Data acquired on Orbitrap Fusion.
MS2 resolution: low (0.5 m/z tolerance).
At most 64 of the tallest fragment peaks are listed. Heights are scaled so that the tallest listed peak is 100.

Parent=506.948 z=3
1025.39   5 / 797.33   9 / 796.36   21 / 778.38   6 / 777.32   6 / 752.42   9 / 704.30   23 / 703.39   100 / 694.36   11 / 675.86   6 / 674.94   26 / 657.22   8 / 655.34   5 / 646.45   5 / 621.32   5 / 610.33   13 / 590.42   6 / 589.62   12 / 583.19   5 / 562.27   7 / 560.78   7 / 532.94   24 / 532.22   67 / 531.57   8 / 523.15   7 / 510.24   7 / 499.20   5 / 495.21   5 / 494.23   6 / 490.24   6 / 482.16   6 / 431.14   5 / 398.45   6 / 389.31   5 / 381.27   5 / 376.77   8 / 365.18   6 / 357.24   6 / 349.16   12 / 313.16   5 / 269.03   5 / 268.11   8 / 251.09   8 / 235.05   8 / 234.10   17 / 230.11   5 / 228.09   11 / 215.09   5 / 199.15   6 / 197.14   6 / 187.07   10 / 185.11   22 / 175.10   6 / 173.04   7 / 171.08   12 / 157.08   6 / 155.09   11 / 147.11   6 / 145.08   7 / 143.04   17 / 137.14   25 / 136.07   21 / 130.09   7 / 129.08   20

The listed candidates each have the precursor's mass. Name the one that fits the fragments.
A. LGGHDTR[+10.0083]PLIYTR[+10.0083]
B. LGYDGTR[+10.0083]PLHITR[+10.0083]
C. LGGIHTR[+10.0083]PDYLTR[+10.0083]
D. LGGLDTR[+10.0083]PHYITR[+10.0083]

D - LGGLDTR[+10.0083]PHYITR[+10.0083]. The matched b and y ions number 9 for A, 6 for B, 9 for C and 13 for D.

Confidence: confident, 99%
Marked peaks: 703.39 is y12(2+) | 532.22 is y8(2+) | 674.94 is y11(2+) | 185.11 is y1 | 136.07 is imm(Y) | 796.36 is y6 | 143.04 is a2 | 171.08 is b2 | 589.62 is y9(2+) | 228.09 is b3 | 694.36 is y12-18(2+) | 797.33 is y6 13C | 268.11 is y2-18 | 560.78 is b10(2+) | 562.27 is y4 | 381.27 is y3-18 | 646.45 is y10(2+)